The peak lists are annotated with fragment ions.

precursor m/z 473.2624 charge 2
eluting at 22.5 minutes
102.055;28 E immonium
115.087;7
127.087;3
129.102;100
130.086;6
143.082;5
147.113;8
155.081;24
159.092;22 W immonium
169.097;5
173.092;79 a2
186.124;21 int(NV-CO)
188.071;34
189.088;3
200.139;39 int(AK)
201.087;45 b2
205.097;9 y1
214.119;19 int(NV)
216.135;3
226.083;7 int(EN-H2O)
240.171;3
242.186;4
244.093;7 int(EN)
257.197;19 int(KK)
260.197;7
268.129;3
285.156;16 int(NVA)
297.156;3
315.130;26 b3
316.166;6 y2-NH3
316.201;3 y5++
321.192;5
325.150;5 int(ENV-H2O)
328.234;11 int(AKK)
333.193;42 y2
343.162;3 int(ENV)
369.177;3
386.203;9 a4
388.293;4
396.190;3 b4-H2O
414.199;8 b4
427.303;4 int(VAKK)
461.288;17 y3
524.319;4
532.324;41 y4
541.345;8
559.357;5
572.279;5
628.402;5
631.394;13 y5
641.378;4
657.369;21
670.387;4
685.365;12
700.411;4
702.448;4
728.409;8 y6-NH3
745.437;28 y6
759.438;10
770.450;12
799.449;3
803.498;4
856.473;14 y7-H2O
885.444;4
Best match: AENVAKKW
Match confidence: almost certain, 99%
Mods: none
Precursor mass error: +2.4 ppm
Intensity explained: 62%
Cleavages seen: 6 of 7
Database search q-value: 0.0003
Source protein: Acetyl-CoA acetyltransferase, cytosolic (ACAT2, Q9BWD1)
Species: Homo sapiens
Measured neutral mass: 944.510 Da
Residues whose order the peaks leave open: A1-E2

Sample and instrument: Organism of origin: Homo sapiens. Enzyme: none (no digestion step). Acquired on Orbitrap Fusion.